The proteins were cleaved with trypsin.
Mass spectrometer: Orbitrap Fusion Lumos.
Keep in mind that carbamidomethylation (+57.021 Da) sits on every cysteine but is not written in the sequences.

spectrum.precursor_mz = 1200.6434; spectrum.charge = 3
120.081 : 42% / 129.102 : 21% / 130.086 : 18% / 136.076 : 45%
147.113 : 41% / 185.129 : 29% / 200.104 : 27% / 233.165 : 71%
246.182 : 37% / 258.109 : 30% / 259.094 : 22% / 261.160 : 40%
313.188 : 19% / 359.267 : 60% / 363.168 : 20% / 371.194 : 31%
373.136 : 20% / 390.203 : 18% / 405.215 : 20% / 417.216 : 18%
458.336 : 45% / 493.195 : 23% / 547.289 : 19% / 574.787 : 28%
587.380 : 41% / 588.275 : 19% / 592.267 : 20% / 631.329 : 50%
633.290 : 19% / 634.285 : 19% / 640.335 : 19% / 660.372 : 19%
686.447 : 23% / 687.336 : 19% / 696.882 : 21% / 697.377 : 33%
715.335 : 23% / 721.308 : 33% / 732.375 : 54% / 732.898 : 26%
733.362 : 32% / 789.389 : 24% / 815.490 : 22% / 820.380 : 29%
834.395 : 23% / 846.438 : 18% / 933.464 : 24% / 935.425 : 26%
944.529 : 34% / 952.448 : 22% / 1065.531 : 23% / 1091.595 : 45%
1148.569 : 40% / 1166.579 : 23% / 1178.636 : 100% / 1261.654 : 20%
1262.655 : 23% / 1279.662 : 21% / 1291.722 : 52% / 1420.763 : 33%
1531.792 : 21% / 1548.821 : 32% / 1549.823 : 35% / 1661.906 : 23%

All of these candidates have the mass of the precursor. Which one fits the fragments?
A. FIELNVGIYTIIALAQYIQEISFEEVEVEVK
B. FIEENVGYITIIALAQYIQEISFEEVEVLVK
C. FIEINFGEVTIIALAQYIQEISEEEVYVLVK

Best fit: B

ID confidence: 0.99
Interpreted peaks:
| m/z | ion |
|---|---|
| 120.08 | F immonium |
| 129.10 | y1-18 |
| 130.09 | y1-17 |
| 136.08 | Y immonium |
| 147.11 | y1 |
| 185.13 | int. IA |
| 200.10 | int. AQ |
| 233.17 | a2 |
| 246.18 | y2 |
| 258.11 | int. QE |
| 259.09 | int. EE |
| 261.16 | b2 |
| 313.19 | int. LAQ |
| 359.27 | y3 |
| 363.17 | int. AQY |
| 371.19 | int. IQE |
| 373.14 | int. EEN |
| 390.20 | b3 |
| 405.22 | int. QYI |
| 458.34 | y4 |
| 493.20 | int. SFEE |
| 587.38 | y5 |
| 633.29 | b5 |
| 686.45 | y6 |
| 715.34 | b6-17 |
| 815.49 | y7 |
| 935.43 | b8-17 |
| 944.53 | y8 |
| 952.45 | b8 |
| 1065.53 | b9 |
| 1091.60 | y9 |
| 1148.57 | b10-18 |
| 1166.58 | b10 |
| 1178.64 | y10 |
| 1261.65 | b11-18 |
| 1262.66 | b11-18 iso1 |
| 1279.66 | b11 |
| 1291.72 | y11 |
| 1420.76 | y12 |
| 1531.79 | y13-17 |
| 1548.82 | y13 |
| 1549.82 | y13 iso1 |
| 1661.91 | y14 |